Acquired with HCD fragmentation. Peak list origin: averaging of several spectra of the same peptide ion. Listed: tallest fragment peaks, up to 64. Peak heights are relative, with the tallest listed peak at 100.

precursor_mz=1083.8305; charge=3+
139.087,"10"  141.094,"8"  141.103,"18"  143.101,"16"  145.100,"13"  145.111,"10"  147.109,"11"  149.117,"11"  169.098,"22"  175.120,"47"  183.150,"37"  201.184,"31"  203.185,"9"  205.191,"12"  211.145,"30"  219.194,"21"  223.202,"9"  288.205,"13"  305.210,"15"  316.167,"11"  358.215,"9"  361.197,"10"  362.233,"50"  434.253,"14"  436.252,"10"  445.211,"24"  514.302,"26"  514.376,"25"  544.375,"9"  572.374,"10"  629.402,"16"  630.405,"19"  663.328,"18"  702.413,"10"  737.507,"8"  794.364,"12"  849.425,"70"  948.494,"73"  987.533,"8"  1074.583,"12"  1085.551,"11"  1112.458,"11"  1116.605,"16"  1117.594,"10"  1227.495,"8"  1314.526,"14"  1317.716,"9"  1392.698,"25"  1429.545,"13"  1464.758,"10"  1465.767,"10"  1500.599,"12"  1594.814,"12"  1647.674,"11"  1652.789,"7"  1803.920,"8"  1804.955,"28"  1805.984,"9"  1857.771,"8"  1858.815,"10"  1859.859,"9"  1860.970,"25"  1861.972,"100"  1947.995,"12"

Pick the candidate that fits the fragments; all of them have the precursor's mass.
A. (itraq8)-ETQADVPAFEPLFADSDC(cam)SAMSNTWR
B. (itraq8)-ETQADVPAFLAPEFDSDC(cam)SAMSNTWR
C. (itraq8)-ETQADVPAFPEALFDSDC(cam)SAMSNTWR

Pick A, (itraq8)-ETQADVPAFEPLFADSDC(cam)SAMSNTWR. Counting the matched b and y ions gives 16 for A, 12 for B and 12 for C.

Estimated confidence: confident
Labelled peaks:
| m/z | ion |
|---|---|
| 175.120 | y1 |
| 361.197 | y2 |
| 663.328 | y5 |
| 794.364 | y6 |
| 1112.458 | y9 |
| 1227.495 | y10 |
| 1314.526 | y11 |
| 1429.545 | y12 |
| 1500.599 | y13 |
| 1647.674 | y14 |
| 1857.771 | y16 |
| 434.253 | b1 |
| 849.425 | b5 |
| 948.494 | b6 |
| 1116.605 | b8 |
| 1392.698 | b10 |
| 445.211 | y3-NH3 |
| 1803.920 | b14-NH3 |
| 316.167 | internal-PAF |
| 358.215 | internal-PLF |
| 305.210 | tag ion |
| 1117.594 | b8 isotope |